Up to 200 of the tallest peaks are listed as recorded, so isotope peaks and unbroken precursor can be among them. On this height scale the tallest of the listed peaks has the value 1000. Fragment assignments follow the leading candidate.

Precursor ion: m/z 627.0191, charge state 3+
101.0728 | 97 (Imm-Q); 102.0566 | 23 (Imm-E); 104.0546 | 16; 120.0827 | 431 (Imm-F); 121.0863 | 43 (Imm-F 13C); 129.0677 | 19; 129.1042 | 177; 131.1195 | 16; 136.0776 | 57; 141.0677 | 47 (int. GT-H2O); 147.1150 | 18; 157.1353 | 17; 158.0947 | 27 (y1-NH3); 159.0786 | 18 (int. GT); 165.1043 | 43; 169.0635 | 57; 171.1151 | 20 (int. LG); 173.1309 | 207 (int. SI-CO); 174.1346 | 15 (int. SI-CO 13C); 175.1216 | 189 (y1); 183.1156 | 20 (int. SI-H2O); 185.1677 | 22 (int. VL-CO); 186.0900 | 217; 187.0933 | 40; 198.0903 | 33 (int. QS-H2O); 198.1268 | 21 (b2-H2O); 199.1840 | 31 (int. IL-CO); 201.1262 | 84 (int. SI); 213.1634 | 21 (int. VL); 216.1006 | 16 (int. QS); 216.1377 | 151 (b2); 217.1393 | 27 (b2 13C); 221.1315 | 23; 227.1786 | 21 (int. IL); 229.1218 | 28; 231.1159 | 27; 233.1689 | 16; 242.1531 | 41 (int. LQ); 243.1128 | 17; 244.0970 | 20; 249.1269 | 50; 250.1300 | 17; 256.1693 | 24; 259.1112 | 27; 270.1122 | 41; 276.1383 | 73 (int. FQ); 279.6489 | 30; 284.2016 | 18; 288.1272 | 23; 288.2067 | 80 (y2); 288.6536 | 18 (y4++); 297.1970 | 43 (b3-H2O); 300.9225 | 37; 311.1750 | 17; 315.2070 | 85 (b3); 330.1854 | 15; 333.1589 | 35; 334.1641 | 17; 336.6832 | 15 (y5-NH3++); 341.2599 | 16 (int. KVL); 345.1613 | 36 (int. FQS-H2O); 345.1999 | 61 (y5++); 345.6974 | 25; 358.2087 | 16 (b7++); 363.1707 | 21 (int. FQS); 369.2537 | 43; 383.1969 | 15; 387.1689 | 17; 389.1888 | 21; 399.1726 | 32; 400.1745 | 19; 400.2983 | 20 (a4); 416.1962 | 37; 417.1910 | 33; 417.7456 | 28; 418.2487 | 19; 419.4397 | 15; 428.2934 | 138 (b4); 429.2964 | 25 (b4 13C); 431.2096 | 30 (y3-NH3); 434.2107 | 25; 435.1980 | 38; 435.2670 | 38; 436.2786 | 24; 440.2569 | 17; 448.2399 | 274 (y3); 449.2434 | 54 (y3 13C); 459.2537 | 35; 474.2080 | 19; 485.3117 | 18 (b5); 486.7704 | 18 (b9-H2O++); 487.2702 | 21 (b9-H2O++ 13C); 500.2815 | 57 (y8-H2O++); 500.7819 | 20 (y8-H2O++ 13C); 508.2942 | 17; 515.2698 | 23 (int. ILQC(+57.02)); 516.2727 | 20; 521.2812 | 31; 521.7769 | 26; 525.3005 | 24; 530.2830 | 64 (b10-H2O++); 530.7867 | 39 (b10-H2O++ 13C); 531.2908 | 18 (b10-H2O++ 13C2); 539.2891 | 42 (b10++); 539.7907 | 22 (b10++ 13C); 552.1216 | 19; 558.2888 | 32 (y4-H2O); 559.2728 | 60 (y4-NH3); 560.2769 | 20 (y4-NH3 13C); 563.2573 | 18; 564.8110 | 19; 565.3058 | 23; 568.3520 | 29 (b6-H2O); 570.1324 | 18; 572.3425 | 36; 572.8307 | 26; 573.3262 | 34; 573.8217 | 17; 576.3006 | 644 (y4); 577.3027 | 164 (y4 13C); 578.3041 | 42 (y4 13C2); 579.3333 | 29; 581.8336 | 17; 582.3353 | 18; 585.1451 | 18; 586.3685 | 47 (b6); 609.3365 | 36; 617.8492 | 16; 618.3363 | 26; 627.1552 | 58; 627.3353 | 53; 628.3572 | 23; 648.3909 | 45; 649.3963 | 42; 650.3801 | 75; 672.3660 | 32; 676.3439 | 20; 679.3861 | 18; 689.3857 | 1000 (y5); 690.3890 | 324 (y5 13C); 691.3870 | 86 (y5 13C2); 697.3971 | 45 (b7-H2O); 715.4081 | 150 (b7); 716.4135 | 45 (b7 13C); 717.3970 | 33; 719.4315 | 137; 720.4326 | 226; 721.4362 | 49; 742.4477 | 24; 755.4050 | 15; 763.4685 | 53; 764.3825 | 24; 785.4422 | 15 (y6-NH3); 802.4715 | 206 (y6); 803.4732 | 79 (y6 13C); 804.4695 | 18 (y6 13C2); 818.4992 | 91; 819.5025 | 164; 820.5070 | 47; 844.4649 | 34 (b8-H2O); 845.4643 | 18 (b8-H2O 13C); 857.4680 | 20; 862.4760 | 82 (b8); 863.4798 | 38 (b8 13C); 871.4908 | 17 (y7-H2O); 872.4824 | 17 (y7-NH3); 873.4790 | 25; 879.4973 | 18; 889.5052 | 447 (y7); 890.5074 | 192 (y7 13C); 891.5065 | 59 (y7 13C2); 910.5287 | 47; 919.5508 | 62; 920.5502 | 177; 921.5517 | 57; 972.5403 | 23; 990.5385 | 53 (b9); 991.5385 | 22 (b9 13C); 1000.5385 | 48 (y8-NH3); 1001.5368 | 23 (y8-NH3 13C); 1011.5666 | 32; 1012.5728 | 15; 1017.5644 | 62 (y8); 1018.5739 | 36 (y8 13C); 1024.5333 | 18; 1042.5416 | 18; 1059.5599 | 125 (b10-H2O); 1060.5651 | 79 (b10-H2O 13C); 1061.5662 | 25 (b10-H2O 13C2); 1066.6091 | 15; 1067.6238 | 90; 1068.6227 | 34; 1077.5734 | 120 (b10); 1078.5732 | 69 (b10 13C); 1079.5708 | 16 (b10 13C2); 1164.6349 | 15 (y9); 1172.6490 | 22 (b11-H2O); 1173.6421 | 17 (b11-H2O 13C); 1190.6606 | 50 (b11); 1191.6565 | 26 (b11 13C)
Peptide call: SKVLGTEFQSILQC(+57.02)IR [confident, 99%]
Molecular formula: C82H139N23O25S
Intensity explained: 66%
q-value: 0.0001
Residues the ladder does not order: S1-K2
Likely co-fragmented peptide: ANFTVANVFLR, charge 2, m/z 626.36; its peaks: b2 186.0900, b3 333.1589, b4 434.2107, y5 648.3909, y6 719.4315, y7 818.4992, y8 919.5508

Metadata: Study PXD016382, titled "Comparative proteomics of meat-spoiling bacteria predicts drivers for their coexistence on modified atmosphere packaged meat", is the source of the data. Conditions of this sample: material: bacterial cells; medium: meat simulation medium; time: exponential growth phase. Peptides were produced with trypsin as the protease. These are HCD spectra acquired on Q Exactive HF-X.